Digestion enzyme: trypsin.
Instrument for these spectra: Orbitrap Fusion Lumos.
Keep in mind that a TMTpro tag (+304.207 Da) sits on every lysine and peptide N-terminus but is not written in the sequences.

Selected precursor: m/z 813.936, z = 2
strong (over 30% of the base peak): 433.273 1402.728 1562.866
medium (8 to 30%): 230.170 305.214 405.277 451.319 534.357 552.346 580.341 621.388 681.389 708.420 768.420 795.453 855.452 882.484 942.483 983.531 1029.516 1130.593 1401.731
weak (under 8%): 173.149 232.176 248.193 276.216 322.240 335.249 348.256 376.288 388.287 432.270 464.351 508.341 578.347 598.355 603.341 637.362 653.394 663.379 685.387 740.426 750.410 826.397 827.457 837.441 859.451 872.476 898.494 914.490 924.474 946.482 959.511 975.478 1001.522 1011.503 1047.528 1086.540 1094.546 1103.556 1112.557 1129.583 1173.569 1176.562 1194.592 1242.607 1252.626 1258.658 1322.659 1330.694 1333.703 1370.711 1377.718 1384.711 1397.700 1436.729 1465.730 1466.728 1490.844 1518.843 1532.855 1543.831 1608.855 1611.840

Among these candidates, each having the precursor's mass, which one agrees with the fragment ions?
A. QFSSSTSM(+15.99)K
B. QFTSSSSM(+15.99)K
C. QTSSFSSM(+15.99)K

It's B: QFTSSSSM(+15.99)K.

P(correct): 0.99
Annotated peaks: 305.214: cleaved tag | 405.277: a1 | 433.273: b1 | 451.319: y1 | 534.357: y2-CH4SO | 552.346: a2 | 580.341: b2 | 598.355: y2 | 621.388: y3-CH4SO | 653.394: a3 | 663.379: b3-H2O | 681.389: b3 | 685.387: y3 | 708.420: y4-CH4SO | 740.426: a4 | 750.410: b4-H2O | 768.420: b4 | 795.453: y5-CH4SO | 827.457: a5 | 837.441: b5-H2O | 855.452: b5 | 859.451: y5 | 882.484: y6-CH4SO | 914.490: a6 | 924.474: b6-H2O | 942.483: b6 | 946.482: y6 | 983.531: y7-CH4SO | 1001.522: a7 | 1011.503: b7-H2O | 1029.516: b7 | 1047.528: y7 | 1112.557: b8-CH4SO | 1130.593: y8-CH4SO | 1176.562: b8 | 1194.592: y8